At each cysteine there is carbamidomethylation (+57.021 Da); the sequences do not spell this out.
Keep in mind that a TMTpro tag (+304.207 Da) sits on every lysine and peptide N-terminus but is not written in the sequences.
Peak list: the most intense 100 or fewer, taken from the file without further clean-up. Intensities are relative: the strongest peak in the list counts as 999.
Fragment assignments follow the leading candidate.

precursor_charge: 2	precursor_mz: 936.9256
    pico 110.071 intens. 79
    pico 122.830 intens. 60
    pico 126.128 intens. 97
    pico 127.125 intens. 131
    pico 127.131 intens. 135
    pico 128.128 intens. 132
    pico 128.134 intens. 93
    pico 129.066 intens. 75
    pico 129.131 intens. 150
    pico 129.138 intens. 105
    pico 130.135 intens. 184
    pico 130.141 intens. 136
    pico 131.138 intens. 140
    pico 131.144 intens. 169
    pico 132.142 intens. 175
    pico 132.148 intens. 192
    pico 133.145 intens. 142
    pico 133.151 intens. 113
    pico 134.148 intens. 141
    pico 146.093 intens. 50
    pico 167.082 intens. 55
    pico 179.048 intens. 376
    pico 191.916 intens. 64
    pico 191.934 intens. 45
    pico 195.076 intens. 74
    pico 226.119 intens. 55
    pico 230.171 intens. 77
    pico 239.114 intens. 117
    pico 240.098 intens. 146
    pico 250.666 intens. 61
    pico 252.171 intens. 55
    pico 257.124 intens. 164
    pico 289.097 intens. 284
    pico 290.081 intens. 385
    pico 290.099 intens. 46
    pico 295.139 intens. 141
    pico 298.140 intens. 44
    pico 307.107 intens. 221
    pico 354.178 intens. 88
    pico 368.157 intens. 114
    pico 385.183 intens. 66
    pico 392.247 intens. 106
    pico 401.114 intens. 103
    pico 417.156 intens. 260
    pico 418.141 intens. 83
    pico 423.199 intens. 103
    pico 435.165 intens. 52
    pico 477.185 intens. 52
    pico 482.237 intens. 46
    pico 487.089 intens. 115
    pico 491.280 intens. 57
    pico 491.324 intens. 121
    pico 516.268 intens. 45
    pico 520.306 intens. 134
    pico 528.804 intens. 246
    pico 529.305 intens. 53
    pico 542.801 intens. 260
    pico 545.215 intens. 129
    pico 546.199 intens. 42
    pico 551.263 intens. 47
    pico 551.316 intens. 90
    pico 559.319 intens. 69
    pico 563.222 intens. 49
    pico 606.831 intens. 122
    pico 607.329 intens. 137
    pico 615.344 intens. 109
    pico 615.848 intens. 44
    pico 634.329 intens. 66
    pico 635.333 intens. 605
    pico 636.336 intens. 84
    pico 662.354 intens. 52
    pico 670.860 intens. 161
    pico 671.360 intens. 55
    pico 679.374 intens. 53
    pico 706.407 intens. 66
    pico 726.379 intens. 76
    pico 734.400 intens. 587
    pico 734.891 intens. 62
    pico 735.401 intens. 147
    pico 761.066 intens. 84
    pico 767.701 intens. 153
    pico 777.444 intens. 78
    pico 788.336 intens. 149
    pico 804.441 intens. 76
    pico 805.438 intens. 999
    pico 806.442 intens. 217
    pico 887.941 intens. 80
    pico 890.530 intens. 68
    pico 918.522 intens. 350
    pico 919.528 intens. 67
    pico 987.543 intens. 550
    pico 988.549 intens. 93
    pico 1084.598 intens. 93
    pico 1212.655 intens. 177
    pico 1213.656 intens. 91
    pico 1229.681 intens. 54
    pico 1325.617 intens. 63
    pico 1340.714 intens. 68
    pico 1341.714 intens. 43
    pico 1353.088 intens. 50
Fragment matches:
| m/z | ion |
|---|---|
| 179.048 | y1 +C |
| 307.107 | y2 +Q |
| 435.165 | y3 +Q |
| 563.222 | y4 +Q |
| 788.336 | y6 +PQ |
| 392.247 | b1 +S |
| 520.306 | b2 +Q |
| 635.333 | b3 +D |
| 734.400 | b4 +V |
| 805.438 | b5 +A |
| 918.522 | b6 +I |
| 289.097 | y2-H2O |
| 290.081 | y2-NH3 |
| 417.156 | y3-H2O |
| 418.141 | y3-NH3 |
| 545.215 | y4-H2O |
| 546.199 | y4-NH3 |
| 987.543 | b7-H3PO4 |
| 1084.598 | b8-H3PO4 |
| 1212.655 | b9-H3PO4 |
| 1340.714 | b10-H3PO4 |
| 706.407 | a4 |
| 777.444 | a5 |
| 890.530 | a6 |
| 887.941 | precursor-H3PO4²⁺ |
| 226.119 | int. PQ |
| 257.124 | int. QQ |
| 354.178 | int. PQQ |
| 385.183 | int. QQQ |
| 482.237 | int. PQQQ |
| 126.128 | reporter ion |
| 127.125 | reporter ion |
| 127.131 | reporter ion |
| 128.128 | reporter ion |
| 128.134 | reporter ion |
| 129.131 | reporter ion |
| 129.138 | reporter ion |
| 130.135 | reporter ion |
| 130.141 | reporter ion |
| 131.138 | reporter ion |
| 131.144 | reporter ion |
| 132.142 | reporter ion |
| 132.148 | reporter ion |
| 133.145 | reporter ion |
| 133.151 | reporter ion |
| 134.148 | reporter ion |
| 290.099 | y2-H2O isotope |
| 636.336 | b3 isotope |
| 735.401 | b4 isotope |
| 806.442 | b5 isotope |
| 919.528 | b6 isotope |
| 988.549 | b7-H3PO4 isotope |
| 1213.656 | b9-H3PO4 isotope |
| 1341.714 | b10-H3PO4 isotope |
Candidate: SQDVAIS(ph)PQQQQC - 99%
Modifications: phosphorylation on S7
Formula: C67[13C]7H123N20[15N]2O30PS
Monoisotopic mass: 1871.8409 Da
Cleavages seen: 11 of 12
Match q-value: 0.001
Protein match: Enhancer of mRNA-decapping protein 3 (Edc3, Q8K2D3)
Protein positions: 125-137
Residues whose order the peaks leave open: P8-Q9

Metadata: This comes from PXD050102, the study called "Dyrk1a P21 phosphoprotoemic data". Sample: Mus musculus. Conditions of this sample: material: whole brain; time: postnatal day 21; extract: phosphopeptide immunoaffinity enrichment. Proteolysis was carried out with trypsin. Run on Orbitrap Fusion, fragmented with HCD.